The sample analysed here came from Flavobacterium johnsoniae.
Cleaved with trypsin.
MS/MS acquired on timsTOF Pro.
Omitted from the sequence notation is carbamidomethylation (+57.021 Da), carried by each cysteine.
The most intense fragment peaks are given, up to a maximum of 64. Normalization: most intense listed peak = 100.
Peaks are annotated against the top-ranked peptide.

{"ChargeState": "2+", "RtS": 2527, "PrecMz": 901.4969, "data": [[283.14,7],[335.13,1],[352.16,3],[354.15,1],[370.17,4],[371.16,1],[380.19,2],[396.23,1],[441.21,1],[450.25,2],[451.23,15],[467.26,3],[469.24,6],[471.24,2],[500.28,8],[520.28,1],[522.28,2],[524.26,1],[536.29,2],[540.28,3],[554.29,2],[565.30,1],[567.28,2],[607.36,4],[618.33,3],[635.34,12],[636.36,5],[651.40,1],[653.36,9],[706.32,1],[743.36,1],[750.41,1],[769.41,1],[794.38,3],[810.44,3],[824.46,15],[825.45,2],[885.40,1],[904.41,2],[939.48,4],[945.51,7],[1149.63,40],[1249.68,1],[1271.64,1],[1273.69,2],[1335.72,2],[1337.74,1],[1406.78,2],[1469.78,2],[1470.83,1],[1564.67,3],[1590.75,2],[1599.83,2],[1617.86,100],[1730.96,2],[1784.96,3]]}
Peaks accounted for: int(PNA) = 283.14; int(PNAS) = 370.17; b4 = 396.23; b5 = 467.26; int(PNASV) = 469.24; y4 = 500.28; b6-H2O = 536.29; b6 = 554.29; b7-H2O = 635.34; b7 = 653.36; b8 = 750.41; y7 = 824.46; y8 = 939.48; y10 = 1149.63; y12 = 1335.72; y13 = 1406.78; y15-H2O = 1599.83; y15 = 1617.86; y16 = 1730.96
Plausible peptides: {"AIPNASVPIDPNLPRVE": 0.99}
Modified residues: none | Matched intensity: 71% | Bonds covered: 10 of 16 | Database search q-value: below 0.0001 | Source protein: Lipoprotein (SAMN05444388_101747, A0A1M5H8S4)